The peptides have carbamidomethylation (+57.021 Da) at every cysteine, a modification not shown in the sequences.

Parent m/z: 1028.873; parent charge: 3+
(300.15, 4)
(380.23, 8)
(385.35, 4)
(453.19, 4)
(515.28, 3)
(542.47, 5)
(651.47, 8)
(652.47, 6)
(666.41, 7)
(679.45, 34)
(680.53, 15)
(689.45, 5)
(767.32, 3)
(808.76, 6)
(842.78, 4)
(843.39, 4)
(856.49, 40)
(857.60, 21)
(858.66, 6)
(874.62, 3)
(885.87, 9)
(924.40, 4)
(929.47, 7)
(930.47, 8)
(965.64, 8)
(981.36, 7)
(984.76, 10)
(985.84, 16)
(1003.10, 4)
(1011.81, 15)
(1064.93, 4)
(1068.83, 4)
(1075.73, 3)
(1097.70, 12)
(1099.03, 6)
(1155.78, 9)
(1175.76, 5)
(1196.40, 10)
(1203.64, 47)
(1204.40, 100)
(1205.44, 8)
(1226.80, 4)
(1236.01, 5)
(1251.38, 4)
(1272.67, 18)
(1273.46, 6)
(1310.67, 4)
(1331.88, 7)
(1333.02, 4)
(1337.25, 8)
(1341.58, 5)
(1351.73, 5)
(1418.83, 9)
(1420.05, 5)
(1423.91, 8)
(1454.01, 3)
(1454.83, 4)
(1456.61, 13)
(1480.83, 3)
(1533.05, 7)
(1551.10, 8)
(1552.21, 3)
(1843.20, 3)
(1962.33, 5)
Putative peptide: WILEHPESAYNLVNSPHLKPAWVLDR
Confidence: high
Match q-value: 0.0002 | Neutral mass: 3083.597 Da | Stretches of unproven order: W1-I2, L3-E4, P6-A9, Y10-N14, P16-H17, A21-R26
Fragment annotation: 1203.64 = y21++ | 856.49 = y7 | 679.45 = b5 | 857.60 = y7 M+1 | 985.84 = b17-H2O++ | 1011.81 = y17++ | 680.53 = b5 M+1 | 1097.70 = y9 | 984.76 = y8 | 885.87 = y23-H2O+++ or y23-NH3+++ | 1418.83 = y12 | 651.47 = a5 | 380.23 = y6++ | 1331.88 = y11 | 666.41 = y11++ | 542.47 = b4 | 1333.02 = y11 M+1 | 300.15 = b2

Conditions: The proteins underwent trypsin digestion. The fragment scans are low resolution (about ±0.5 m/z).